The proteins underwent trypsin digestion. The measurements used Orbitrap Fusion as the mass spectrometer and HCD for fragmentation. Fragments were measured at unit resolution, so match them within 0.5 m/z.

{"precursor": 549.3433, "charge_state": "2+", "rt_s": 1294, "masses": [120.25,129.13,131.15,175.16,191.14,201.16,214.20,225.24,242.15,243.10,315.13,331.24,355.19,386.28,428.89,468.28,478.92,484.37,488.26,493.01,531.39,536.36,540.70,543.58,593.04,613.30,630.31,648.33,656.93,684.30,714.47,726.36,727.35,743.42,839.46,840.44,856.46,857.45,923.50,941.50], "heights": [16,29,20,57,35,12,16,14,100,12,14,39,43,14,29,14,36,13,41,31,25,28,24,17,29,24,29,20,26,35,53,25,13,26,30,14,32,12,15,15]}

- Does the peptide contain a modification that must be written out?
  None to report.

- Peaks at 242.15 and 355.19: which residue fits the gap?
  Here the gap is 113.04, a match for leucine or isoleucine (L/I) with its residue mass of 113.08.

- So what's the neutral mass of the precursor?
  M = (m/z − 1.00728) × 2 = 1096.672 Da.

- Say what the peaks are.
  175.16 = y1, 331.24 = y2, 531.39 = y4, 630.31 = y5, 743.42 = y6, 856.46 = y7, 428.89 = y7(2+), 493.01 = y8(2+), 242.15 = b2, 355.19 = b3, 468.28 = b4, 923.50 = b8, 613.30 = y5-17, 726.36 = y6-17, 839.46 = y7-17, 225.24 = b2-17, 214.20 = a2, 727.35 = y6-17+i, 840.44 = y7-17+i, 857.45 = y7+i

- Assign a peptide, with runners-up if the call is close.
  1) LQIIVAERR | 99%

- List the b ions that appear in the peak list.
  b2, b3, b4 and b8.

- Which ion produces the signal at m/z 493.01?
  At m/z 493.01: y8(2+), corresponding to the last 8 residues (QIIVAERR), charge 2+.